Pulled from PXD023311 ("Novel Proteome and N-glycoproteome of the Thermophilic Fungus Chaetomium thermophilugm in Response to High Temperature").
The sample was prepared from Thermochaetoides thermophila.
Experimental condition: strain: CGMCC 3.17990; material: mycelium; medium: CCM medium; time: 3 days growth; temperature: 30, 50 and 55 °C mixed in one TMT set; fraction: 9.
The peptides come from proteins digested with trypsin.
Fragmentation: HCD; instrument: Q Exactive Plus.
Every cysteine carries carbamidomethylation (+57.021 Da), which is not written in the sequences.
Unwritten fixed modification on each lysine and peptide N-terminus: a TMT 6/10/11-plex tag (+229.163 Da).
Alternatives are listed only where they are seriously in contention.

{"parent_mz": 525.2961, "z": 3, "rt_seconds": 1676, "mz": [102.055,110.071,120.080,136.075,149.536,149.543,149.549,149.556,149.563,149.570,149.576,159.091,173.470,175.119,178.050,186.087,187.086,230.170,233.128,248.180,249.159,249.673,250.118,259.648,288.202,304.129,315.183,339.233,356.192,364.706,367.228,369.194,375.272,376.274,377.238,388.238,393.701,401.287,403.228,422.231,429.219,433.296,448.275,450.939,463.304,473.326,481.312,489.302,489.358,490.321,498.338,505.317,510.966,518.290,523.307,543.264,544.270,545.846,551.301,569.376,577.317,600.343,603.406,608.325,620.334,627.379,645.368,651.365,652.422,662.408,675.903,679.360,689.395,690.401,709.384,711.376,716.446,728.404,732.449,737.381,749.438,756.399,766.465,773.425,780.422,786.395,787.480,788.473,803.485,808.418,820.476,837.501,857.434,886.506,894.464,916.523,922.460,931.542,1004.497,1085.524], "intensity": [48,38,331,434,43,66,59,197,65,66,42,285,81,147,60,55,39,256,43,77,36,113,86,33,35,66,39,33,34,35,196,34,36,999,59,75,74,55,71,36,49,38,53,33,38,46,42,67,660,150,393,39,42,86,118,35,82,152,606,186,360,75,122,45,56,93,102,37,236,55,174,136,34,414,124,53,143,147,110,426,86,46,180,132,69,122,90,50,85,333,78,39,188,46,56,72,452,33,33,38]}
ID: TGYWANYLK - 0.99
Calculated monoisotopic mass: 1572.8706 Da | Cleavages seen: 7 of 8 | Protein match: UDP-glucose-glycoprotein glucosyltransferase-like protein (CTHT_0048990, G0SB58) | Residues: 1344-1352 | Species: Chaetomium thermophilum | Neutral mass: 1572.866 Da | Order taken from the database: T1-G2
Identified fragments:
376.274: y1
489.358: y2
652.422: y3
766.465: y4
837.501: y5
388.238: b2
551.301: b3
737.381: b4
808.418: b5
922.460: b6
1085.524: b7
749.438: y4-NH3
820.476: y5-NH3
523.307: a3
709.384: a4
780.422: a5
894.464: a6
136.075: Imm-Y
159.091: Imm-W
230.170: cleaved tag